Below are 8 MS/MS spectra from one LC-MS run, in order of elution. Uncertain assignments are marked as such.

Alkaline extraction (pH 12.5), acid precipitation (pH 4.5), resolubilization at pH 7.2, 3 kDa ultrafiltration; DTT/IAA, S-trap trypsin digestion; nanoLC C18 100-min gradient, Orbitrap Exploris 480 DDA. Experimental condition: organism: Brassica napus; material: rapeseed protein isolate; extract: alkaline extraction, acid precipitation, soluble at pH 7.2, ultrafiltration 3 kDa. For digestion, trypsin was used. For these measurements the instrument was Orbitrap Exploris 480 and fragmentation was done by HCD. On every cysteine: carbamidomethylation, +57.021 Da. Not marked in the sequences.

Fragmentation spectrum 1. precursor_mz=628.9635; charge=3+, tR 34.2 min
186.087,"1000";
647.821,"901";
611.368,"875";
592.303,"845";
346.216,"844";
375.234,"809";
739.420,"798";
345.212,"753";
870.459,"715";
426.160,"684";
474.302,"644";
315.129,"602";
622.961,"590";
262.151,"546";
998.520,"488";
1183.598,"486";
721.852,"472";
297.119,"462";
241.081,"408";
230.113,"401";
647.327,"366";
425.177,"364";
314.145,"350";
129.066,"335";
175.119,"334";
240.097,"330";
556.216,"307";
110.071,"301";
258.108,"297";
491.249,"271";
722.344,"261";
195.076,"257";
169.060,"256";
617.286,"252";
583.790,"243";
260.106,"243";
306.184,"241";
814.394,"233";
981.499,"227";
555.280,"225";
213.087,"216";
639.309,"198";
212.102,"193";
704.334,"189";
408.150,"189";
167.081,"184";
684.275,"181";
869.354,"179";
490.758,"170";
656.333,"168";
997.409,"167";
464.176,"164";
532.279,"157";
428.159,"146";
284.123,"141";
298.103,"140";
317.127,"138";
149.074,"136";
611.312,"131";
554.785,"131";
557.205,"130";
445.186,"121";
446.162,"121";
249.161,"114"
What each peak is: 175.119 y1 +R; 262.151 y2 +S; 375.234 y3 +I; 474.302 y4 +V; 306.184 y5++ +H; 739.420 y6 +Q; 870.459 y7 +M; 998.520 y8 +Q; 1183.598 y10 +GQ; 592.303 y10++; 656.333 y11++ +Q; 721.852 y12++ +M; 814.394 y14++ +GQ; 258.108 b2 +QQ(+0.98); 315.129 b3 +G; 981.499 y8-NH3; 490.758 y8-H2O++; 491.249 y8-NH3++; 554.785 y9-H2O++; 555.280 y9-NH3++; 583.790 y10-NH3++; 647.327 y11-H2O++; 647.821 y11-NH3++; 240.097 b2-H2O; 241.081 b2-NH3; 297.119 b3-H2O; 298.103 b3-NH3; 425.177 b4-H2O; 426.160 b4-NH3; 556.216 b5-H2O; 557.205 b5-NH3; 684.275 b6-H2O; 869.354 b8-H2O; 997.409 b9-H2O; 230.113 a2; 622.961 parent-H2O+++; 186.087 internal GQ; 260.106 internal QM; 314.145 internal QGQ; 317.127 internal GQM; 445.186 internal GQMQ; 110.071 Imm-H
Proposed sequence: QQ(+0.98)GQMQGQQMQHVISR [near certain, 98%]
PTMs: deamidation on Q2 | Intensity explained: 73%

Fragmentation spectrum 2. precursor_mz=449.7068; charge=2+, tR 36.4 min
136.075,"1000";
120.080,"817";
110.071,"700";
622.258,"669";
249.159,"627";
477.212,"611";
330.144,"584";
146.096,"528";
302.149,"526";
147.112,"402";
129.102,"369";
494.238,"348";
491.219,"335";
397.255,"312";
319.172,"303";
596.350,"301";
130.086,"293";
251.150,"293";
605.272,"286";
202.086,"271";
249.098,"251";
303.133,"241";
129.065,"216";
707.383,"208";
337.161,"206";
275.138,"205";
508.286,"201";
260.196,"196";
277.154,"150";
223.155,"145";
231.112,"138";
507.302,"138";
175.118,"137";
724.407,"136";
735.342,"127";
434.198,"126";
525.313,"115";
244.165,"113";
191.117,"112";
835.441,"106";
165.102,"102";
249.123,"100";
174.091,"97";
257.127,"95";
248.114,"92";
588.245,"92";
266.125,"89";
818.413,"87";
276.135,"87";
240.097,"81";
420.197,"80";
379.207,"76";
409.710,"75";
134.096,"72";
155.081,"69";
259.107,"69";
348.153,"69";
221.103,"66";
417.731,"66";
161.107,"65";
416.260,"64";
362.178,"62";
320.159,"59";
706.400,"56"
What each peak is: 175.118 y1 +R; 319.172 y3 +GS; 434.198 y4 +N(+0.98); 491.219 y5 +G; 622.258 y6 +M; 735.342 y7 +L; 277.154 b2 +YL; 249.159 a2; 136.075 Imm-Y
Proposed sequence: YLMGN(+0.98)GSR [near certain, 98%]
PTMs: deamidation on N5 | Intensity explained: 24%

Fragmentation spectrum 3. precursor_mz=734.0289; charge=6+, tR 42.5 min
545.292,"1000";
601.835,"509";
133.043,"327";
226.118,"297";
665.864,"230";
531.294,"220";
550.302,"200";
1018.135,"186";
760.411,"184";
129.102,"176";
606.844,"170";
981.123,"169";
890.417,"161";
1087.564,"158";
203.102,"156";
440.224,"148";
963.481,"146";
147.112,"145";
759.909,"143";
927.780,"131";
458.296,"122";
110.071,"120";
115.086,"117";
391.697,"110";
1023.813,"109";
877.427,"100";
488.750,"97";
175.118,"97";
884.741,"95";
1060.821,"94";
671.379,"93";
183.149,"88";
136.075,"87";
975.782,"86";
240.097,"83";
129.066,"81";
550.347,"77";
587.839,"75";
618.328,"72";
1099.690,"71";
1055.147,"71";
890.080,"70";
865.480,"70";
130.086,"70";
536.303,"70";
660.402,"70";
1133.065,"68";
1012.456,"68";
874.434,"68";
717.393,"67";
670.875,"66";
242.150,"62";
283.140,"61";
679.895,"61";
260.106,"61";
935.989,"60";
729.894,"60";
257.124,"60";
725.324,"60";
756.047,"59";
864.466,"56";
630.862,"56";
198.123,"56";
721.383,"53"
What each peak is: 147.112 y1 +K; 660.402 y7; 1099.690 y11; 550.347 y11++; 679.895 y13++ +VC; 759.909 y14++ +C; 226.118 b2 +PQ; 283.140 b3 +G; 550.302 b10++; 606.844 b11++ +L; 670.875 b12++ +Q; 890.417 b22+++; 129.102 y1-H2O; 130.086 y1-NH3; 671.379 y13-NH3++; 198.123 a2; 110.071 Imm-H; 133.043 Imm-C(cam); 760.411 y14++ isotope
Proposed sequence: PQGPQQRPPLLQQCCN(+0.98)ELHQEEPLCVCPTLKGASKAVK with an M+2 precursor [toss-up, 45%] / PQGPQQRPPLLQQCCNELHQEEPLCVCPTLKGASKAVK with an M+3 precursor [long shot, 20%] / PQGPQQRPPLLQQCCNELHQ(+0.98)EEPLCVCPTLKGASKAVK with an M+2 precursor [long shot, 10%] / PQGPQQRPPLLQQ(+0.98)CCNELHQEEPLCVCPTLKGASKAVK with an M+2 precursor [long shot, 10%]
The 1 Da shift has two readings: isotope or deamidation.

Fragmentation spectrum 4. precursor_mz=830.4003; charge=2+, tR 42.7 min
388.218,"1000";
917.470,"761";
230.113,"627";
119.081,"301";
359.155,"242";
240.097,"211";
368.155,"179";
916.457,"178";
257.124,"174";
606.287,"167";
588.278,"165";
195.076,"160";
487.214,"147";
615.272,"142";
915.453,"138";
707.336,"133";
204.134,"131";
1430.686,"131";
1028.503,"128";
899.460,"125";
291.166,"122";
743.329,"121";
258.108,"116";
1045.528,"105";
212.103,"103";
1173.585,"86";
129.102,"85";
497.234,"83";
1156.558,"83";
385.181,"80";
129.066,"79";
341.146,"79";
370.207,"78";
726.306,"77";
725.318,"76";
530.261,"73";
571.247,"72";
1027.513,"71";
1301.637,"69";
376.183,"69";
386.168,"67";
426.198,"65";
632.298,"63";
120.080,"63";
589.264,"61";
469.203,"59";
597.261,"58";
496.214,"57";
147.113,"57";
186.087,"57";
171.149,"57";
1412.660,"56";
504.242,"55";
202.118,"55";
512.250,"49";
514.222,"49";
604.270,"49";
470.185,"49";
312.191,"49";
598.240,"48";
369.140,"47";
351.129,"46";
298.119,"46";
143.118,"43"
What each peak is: 147.113 y1 +K; 204.134 y2 +G; 291.166 y3 +S; 388.218 y4 +P; 606.287 y5 +W(+31.99); 707.336 y6 +T; 917.470 y8 +PL; 1045.528 y9 +Q; 1173.585 y10 +Q; 1301.637 y11 +Q; 1430.686 y12 +E; 230.113 b2 +TQ; 359.155 b3 +E; 487.214 b4 +Q; 615.272 b5 +Q; 743.329 b6 +Q; 129.102 y1-H2O; 370.207 y4-H2O; 588.278 y5-H2O; 589.264 y5-NH3; 899.460 y8-H2O; 1027.513 y9-H2O; 1028.503 y9-NH3; 1156.558 y10-NH3; 212.103 b2-H2O; 341.146 b3-H2O; 469.203 b4-H2O; 470.185 b4-NH3; 597.261 b5-H2O; 598.240 b5-NH3; 725.318 b6-H2O; 726.306 b6-NH3; 202.118 a2; 240.097 internal QE-H2O; 257.124 internal QQ; 258.108 internal QE; 312.191 internal PLT; 368.155 internal QEQ-H2O; 385.181 internal QQQ; 386.168 internal QEQ; 514.222 internal QEQQ; 530.261 internal PLTW(+31.99)
Proposed sequence: TQEQQQPLTW(+31.99)PSGK [very likely, 90%]
PTMs: dioxidation on W10 | Intensity explained: 78%

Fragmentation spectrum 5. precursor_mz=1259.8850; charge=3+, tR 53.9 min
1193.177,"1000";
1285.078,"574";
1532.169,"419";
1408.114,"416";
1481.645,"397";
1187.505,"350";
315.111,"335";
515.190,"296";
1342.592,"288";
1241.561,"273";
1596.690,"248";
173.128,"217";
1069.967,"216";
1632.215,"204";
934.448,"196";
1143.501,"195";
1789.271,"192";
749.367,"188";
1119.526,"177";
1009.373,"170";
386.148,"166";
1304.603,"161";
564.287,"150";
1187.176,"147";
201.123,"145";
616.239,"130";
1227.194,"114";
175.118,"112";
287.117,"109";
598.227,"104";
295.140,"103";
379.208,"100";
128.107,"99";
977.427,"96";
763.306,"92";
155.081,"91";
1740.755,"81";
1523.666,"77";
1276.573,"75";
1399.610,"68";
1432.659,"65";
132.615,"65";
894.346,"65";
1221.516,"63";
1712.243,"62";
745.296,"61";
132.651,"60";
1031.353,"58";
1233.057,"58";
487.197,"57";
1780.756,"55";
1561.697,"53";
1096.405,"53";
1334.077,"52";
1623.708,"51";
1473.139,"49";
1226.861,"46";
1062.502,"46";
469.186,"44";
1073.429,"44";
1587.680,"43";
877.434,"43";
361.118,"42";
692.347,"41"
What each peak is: 175.118 y1 +R; 379.208 y3 +GF; 564.287 y5 +GQ; 692.347 y6 +Q; 749.367 y7 +G; 934.448 y9 +GQ; 1062.502 y10 +Q; 1119.526 y11 +G; 1304.603 y13 +GQ; 1432.659 y14 +Q; 977.427 y19++; 1069.967 y21++ +GQ; 1143.501 y22++ +F; 1241.561 y24++ +PV; 1285.078 y25++ +S; 1342.592 y26++ +D; 1408.114 y27++ +M; 1481.645 y28++ +F; 1532.169 y29++ +T; 1596.690 y30++ +E; 1632.215 y31++ +A; 1789.271 y34++ +PGC; 1193.177 y34+++; 1226.861 y35+++ +T; 201.123 b2 +VT; 1233.057 y24-NH3++; 1276.573 y25-NH3++; 1334.077 y26-NH3++; 1399.610 y27-NH3++; 1473.139 y28-NH3++; 1523.666 y29-NH3++; 1587.680 y30-H2O++; 1623.708 y31-NH3++; 1780.756 y34-NH3++; 173.128 a2; 155.081 internal PG; 315.111 internal PGC; 361.118 internal CAE; 386.148 internal PGCA; 515.190 internal PGCAE; 616.239 internal PGCAET; 1227.194 y35+++ isotope
Proposed sequence: VTPGCAETFMDSPVFGQGQGQEQGQGQGQGQGQGFR with a sodium ion in place of a proton (+21.982 Da); the site is not settled [very likely, 90%]

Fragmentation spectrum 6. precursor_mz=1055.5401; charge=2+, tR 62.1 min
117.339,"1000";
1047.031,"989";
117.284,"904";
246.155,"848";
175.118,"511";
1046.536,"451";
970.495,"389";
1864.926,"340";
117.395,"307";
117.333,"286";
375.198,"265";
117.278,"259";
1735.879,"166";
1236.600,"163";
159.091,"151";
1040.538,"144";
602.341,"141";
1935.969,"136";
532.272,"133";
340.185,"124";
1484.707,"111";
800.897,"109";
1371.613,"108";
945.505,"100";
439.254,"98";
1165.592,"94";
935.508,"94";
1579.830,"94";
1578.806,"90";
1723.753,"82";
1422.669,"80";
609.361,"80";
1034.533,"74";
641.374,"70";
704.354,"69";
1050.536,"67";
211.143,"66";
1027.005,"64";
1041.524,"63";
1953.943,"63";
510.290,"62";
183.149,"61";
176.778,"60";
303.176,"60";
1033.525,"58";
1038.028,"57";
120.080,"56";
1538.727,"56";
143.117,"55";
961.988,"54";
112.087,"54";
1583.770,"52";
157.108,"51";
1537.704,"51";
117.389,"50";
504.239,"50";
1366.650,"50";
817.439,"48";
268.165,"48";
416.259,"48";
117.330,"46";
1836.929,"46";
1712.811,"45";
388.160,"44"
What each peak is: 175.118 y1 +R; 246.155 y2 +A; 375.198 y3 +E; 504.239 y4 +E; 704.354 y6 +SL; 817.439 y7 +I; 1366.650 y12; 1578.806 y14 +VI; 970.495 y17++ +PLE(+21.98); 268.165 b3 +GLP; 532.272 b5 +LE(+21.98); 945.505 b9; 1165.592 b11 +GY; 1735.879 b16; 1864.926 b17 +E; 1935.969 b18 +A; 157.108 y1-H2O; 1712.811 y15-NH3; 143.117 a2; 1836.929 a17; 1046.536 parent-H2O++; 1047.031 parent-NH3++; 183.149 internal LP-CO; 211.143 internal LP; 112.087 Imm-R-NH3
Proposed sequence: GLPLEVISNGYQISLEEAR + a sodium ion in place of a proton (+21.982 Da) (site open) [very likely, 90%]

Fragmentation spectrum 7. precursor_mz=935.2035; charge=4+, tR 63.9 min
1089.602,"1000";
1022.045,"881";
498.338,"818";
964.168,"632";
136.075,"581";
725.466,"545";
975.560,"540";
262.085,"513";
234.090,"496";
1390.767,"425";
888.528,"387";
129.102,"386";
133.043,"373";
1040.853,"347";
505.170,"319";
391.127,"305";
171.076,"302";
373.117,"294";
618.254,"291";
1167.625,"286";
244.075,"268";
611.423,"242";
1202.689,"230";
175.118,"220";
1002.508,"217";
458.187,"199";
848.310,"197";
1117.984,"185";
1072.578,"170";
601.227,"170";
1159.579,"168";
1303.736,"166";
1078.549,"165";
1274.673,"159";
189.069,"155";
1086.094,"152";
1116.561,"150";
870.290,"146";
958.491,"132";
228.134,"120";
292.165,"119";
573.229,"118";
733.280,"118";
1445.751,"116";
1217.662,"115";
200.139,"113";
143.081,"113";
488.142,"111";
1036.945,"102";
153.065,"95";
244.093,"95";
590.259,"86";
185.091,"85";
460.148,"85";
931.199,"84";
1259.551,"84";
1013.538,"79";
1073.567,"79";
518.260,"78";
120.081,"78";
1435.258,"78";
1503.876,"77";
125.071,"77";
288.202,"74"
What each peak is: no assignments
Proposed sequence: no reliable match

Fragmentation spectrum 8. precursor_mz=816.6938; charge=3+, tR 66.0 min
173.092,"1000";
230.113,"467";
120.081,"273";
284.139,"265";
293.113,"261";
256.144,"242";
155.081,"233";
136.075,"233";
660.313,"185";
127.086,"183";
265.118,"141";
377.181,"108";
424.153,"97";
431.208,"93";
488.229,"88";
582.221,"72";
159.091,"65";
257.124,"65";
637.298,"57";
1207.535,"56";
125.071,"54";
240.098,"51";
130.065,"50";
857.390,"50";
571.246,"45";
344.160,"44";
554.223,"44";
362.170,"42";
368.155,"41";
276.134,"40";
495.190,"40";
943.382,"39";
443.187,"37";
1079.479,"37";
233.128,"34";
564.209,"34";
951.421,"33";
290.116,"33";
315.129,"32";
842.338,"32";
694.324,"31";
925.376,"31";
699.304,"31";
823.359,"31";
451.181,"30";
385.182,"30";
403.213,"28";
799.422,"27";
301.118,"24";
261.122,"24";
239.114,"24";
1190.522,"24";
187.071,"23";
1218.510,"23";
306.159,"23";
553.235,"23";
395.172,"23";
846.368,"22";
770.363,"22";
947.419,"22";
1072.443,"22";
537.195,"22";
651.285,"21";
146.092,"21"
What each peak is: 173.092 y2 +PG; 230.113 y3 +G; 377.181 y4 +F; 660.313 y6 +PW; 293.113 b2 +YE; 424.153 b3 +M; 495.190 b4 +A; 582.221 b5 +S; 842.338 b7 +PY; 943.382 b8 +T; 1218.510 b10 +FQ; 155.081 y2-H2O; 564.209 b5-H2O; 925.376 b8-H2O; 1072.443 b9-H2O; 265.118 a2; 1190.522 a10; 187.071 internal GE; 233.128 internal PY-CO; 256.144 internal PW-CO; 257.124 internal QQ; 261.122 internal PY; 276.134 internal FQ; 284.139 internal PW; 290.116 internal MAS; 315.129 internal QGE; 344.160 internal PYT-H2O; 362.170 internal PYT; 385.182 internal QQQ; 431.208 internal PWF; 443.187 internal QGEQ; 488.229 internal PWFG; 637.298 internal PYTFQ; 120.081 Imm-F; 136.075 Imm-Y; 159.091 Imm-W
Proposed sequence: YEMASPYTFQGEQQQPWFGPG [near certain, 99%]
PTMs: none | Intensity explained: 81% | Specificity: one end was not made by the enzyme